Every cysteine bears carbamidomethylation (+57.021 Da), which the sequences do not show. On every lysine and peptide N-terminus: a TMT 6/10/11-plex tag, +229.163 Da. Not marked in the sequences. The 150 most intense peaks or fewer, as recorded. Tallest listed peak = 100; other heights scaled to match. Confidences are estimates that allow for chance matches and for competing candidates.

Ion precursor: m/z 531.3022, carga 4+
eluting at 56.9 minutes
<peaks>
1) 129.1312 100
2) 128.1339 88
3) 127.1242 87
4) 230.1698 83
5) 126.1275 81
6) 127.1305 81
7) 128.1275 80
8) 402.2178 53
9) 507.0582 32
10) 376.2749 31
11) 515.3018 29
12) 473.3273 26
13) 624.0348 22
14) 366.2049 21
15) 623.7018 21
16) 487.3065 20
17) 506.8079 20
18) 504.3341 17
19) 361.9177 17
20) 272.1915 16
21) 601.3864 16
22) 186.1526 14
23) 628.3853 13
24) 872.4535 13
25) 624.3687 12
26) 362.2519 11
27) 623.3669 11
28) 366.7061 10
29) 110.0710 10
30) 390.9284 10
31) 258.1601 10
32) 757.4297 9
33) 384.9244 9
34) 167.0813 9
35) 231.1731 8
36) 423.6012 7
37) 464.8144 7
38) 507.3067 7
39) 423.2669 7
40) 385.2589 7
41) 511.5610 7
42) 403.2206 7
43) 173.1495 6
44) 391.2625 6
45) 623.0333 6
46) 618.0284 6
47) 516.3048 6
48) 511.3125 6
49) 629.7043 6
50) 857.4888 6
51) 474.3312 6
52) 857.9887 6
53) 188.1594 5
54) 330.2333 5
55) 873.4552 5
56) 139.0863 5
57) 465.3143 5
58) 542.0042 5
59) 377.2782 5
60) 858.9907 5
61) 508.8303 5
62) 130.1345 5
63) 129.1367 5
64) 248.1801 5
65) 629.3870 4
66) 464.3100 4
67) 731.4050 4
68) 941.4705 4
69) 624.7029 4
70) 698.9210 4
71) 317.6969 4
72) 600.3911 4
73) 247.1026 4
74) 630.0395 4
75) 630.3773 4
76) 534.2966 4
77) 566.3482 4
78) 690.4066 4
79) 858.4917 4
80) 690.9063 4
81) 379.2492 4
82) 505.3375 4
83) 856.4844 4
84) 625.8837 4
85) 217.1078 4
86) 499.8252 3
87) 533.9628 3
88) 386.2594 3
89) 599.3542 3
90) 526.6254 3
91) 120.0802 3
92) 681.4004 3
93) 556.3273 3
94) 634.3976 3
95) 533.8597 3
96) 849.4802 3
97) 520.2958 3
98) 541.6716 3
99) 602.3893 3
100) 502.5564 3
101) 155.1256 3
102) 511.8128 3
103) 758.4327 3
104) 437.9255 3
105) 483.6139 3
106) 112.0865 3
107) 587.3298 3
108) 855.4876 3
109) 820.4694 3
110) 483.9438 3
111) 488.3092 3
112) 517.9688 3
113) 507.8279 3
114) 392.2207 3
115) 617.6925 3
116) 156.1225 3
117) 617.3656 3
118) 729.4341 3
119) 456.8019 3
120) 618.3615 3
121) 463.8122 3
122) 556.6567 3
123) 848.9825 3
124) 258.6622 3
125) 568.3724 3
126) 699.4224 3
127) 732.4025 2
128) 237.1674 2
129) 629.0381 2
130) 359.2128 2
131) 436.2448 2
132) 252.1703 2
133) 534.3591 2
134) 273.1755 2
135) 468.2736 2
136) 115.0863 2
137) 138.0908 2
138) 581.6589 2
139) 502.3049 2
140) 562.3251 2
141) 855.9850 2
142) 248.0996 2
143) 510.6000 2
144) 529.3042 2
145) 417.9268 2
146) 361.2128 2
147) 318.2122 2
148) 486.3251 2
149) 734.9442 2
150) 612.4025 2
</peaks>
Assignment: GDLLEDS[Phospho]PKRPK
Est. probability: 99%
Modified residues: phosphorylation on S7
Chemical formula: C82[13C]12H160N20[15N]3O29P
Precursor mass error: -0.3 ppm
Backbone bonds with an ion: 8 of 11
Source protein: Hepatoma-derived growth factor (HDGF, P51858)
Position in protein: 159-170
Species: Homo sapiens
Observed mass: 2121.180 Da
Fragment assignments: y1 +K 376.2749; y2 +P 473.3273; y2²⁺ 237.1674; y5³⁺ +PKR 361.9177; b2 +GD 402.2178; b3 +L 515.3018; b4 +L 628.3853; b5 +E 757.4297; b6 +D 872.4535; y3-NH3 612.4025; y5-NH3²⁺ 533.8597; y7-H3PO4²⁺ 634.3976; y8-H3PO4²⁺ 698.9210; b7-H3PO4 941.4705; a3 487.3065; a4 600.3911; a5 729.4341; precursor-H3PO4⁴⁺ 506.8079; immonium R-NH3 112.0865; cleaved tag 230.1698; reporter ion 126.1275; reporter ion 127.1242; reporter ion 127.1305; reporter ion 128.1275; reporter ion 128.1339; reporter ion 129.1312; reporter ion 129.1367; reporter ion 130.1345; cleaved tag 13C 231.1731; y5³⁺ 13C 362.2519; y1 13C 377.2782; b2 13C 403.2206; y2 13C 474.3312; a3 13C 488.3092; precursor-H3PO4⁴⁺ 13C 507.0582; precursor-H3PO4⁴⁺ 13C2 507.3067; b3 13C 516.3048; y5-NH3²⁺ 13C 534.3591; b4 13C 629.3870; y8-H3PO4²⁺ 13C 699.4224; b5 13C 758.4327; b6 13C 873.4552

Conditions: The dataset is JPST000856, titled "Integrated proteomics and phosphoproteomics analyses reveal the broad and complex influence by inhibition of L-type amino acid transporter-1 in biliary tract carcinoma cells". Derived from Homo sapiens. Experimental condition: strain: HuCCT1; material: biliary tract cancer cells; extract: IMAC phosphopeptide enrichment. Proteins were proteolysed with trypsin. MS instrument: Q Exactive.